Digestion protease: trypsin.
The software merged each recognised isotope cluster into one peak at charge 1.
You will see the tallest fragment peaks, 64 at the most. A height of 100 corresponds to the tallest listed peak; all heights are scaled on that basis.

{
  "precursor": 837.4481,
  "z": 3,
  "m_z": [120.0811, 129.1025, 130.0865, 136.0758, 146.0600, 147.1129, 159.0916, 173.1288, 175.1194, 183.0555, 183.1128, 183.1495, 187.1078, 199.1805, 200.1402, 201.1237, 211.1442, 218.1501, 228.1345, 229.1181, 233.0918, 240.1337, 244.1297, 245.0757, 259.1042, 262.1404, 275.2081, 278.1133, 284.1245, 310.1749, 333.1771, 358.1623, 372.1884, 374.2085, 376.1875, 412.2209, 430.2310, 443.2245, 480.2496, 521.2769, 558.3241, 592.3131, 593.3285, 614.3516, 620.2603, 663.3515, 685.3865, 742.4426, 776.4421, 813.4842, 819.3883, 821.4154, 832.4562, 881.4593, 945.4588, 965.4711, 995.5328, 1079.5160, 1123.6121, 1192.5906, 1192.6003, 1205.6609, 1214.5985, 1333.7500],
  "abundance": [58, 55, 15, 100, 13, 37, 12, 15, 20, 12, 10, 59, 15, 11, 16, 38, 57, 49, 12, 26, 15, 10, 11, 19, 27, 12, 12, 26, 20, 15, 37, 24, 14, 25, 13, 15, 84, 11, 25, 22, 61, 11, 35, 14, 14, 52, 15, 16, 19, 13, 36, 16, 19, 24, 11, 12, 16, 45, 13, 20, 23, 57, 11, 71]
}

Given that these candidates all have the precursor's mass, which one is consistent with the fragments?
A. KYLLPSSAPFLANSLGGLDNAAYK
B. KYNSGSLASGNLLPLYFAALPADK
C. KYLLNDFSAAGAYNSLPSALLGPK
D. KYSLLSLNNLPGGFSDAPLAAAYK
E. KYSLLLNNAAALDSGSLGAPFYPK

Best fit: B
Compare the matched b and y ions: 2 for A, 13 for B, 2 for C, 2 for D and 1 for E.

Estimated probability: 99%
Annotated peaks:
- 120.0811: imm. F
- 129.1025: y1-H2O
- 130.0865: y1-NH3
- 136.0758: imm. Y
- 147.1129: y1
- 244.1297: y2-H2O
- 259.1042: int. NSG
- 262.1404: y2
- 284.1245: int. PAD
- 333.1771: y3
- 372.1884: int. SGNL
- 374.2085: int. PLY
- 412.2209: y4-H2O
- 430.2310: y4
- 521.2769: int. PLYF
- 592.3131: int. PLYFA
- 614.3516: y6
- 663.3515: int. PLYFAA
- 685.3865: y7
- 821.4154: b8
- 832.4562: y8
- 965.4711: b10
- 995.5328: y9
- 1079.5160: b11
- 1192.6003: b12
- 1205.6609: y11